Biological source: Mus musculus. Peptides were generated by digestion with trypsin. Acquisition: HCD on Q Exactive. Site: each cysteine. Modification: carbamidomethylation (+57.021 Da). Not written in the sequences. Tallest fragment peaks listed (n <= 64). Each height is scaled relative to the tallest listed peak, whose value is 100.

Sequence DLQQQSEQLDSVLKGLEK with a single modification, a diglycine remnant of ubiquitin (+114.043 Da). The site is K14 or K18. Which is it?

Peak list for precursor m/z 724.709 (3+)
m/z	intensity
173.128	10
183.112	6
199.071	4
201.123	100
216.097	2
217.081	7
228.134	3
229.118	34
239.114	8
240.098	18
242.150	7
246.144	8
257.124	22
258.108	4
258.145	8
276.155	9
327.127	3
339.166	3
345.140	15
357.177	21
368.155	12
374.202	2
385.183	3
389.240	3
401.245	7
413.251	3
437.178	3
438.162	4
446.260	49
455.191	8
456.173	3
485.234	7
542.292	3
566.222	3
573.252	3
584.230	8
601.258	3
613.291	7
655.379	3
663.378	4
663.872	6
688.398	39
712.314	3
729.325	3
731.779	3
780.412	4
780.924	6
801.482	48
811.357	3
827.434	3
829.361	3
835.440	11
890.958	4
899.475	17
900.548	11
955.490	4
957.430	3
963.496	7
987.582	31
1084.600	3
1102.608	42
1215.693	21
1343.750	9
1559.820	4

Position of the modification: K14. Written out: DLQQQSEQLDSVLK[GG]GLEK. Compatible with y2+ at 276.155, y3+ at 389.240 and y4+ at 446.260: K14. Not compatible: K18.

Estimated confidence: firm
Peak annotations: 276.155 [y2+ +EK] | 389.240 [y3+ +L] | 446.260 [y4+ +G] | 688.398 [y5+ +K[GG]] | 801.482 [y6+ +L] | 401.245 [y6++] | 900.548 [y7+ +V] | 987.582 [y8+ +S] | 1102.608 [y9+ +D] | 1215.693 [y10+ +L] | 1343.750 [y11+ +Q] | 1559.820 [y13+ +SE] | 780.412 [y13++] | 229.118 [b2+ +DL] | 357.177 [b3+ +Q] | 485.234 [b4+ +Q] | 613.291 [b5+ +Q] | 829.361 [b7+ +SE] | 957.430 [b8+ +Q] | 258.145 [y2-H2O+] | 1084.600 [y9-H2O+] | 663.378 [y11-H2O++] | 663.872 [y11-NH3++] | 835.440 [y14-H2O++] | 899.475 [y15-H2O++] | 963.496 [y16-H2O++] | 339.166 [b3-H2O+] | 811.357 [b7-H2O+] | 201.123 [a2+] | 199.071 [internal SE-H2O] | 216.097 [internal QS] | 217.081 [internal SE] | 240.098 [internal EQ-H2O] | 242.150 [internal LQ] | 257.124 [internal QQ] | 258.108 [internal EQ] | 327.127 [internal QSE-H2O] | 345.140 [internal QSE] | 385.183 [internal QQQ] | 413.251 [internal LK[GG]G] | 542.292 [internal K[GG]GLE]